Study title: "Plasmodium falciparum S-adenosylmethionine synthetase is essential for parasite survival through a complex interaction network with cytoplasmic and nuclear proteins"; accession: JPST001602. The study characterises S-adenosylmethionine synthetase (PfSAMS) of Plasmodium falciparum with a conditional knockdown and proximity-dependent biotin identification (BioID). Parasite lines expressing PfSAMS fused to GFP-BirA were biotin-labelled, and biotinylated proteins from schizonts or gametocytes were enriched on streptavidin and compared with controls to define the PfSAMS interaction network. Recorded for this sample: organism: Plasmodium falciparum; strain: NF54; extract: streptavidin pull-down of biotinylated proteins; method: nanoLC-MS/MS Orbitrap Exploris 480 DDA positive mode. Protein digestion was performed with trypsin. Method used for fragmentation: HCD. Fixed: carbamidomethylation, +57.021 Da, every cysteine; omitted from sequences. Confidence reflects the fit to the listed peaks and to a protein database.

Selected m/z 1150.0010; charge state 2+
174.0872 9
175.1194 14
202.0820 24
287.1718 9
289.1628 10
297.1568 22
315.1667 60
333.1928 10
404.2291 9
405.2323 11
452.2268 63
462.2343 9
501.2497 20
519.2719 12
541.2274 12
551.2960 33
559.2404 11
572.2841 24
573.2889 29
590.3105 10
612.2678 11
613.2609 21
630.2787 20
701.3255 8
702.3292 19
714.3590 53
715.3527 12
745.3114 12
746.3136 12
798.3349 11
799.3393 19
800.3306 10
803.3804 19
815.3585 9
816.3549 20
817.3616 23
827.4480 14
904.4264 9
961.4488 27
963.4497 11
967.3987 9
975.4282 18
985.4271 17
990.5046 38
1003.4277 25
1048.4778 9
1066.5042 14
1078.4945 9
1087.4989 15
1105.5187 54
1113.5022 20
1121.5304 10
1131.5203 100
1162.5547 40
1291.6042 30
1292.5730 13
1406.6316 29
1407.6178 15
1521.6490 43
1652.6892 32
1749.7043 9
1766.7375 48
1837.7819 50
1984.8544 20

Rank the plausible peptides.
NSLFANMDDEGDYIYVYNR, very strong

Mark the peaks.
* 174.0872 = a2
* 175.1194 = y1
* 202.0820 = b2
* 287.1718 = a3
* 289.1628 = y2
* 297.1568 = b3-H2O
* 315.1667 = b3
* 452.2268 = y3
* 462.2343 = b4
* 551.2960 = y4
* 630.2787 = b6-NH3
* 714.3590 = y5
* 827.4480 = y6
* 990.5046 = y7
* 1105.5187 = y8
* 1162.5547 = y9
* 1291.6042 = y10
* 1406.6316 = y11
* 1521.6490 = y12
* 1652.6892 = y13
* 1749.7043 = y14-NH3
* 1766.7375 = y14
* 1837.7819 = y15
* 1984.8544 = y16